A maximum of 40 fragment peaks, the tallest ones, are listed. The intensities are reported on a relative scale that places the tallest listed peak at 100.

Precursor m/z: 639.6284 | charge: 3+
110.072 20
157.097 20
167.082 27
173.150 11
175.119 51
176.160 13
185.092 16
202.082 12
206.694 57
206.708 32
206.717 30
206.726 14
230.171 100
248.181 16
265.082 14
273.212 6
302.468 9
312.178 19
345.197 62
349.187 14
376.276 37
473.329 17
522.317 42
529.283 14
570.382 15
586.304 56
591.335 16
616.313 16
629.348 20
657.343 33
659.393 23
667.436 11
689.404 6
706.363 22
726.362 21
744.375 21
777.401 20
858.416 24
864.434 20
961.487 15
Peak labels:
175.119	y1 +R
312.178	y2 +H
522.317	y4 +PL
345.197	b1 +(tmt)-D
529.283	b3 +PS
586.304	b4 +G
657.343	b5 +A
744.375	b6 +S
858.416	b7 +N
591.335	y5-H3PO4
706.363	y6-H3PO4
777.401	y7-H3PO4
864.434	y8-H3PO4
961.487	y9-H3PO4
726.362	b6-H2O
629.348	a5
157.097	int(PS-CO)
167.082	int(PS-H2O)
185.092	int(PS)
202.082	int(SN)
110.072	immonium H
230.171	tag ion
Best match: (tmt)-DPSGASNPSADS(ph)PLHR (0.99)
Elemental formula: C73[13C]4H123N23[15N]O31P
Calculated mass: 1915.8628 Da
Mass error: +0.3 ppm
Intensity explained: 66%
Backbone bonds with an ion: 9 of 15
From protein: Hepatocyte nuclear factor 3-alpha (FOXA1, P55317)
Protein positions: 296-311

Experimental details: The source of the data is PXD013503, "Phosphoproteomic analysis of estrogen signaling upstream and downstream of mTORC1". Organism(s): Homo sapiens. Recorded for this sample: strain: MCF-7; material: cells; mixed conditions: estrogen; estrogen plus rapamycin. The mass spectrometer was Q Exactive.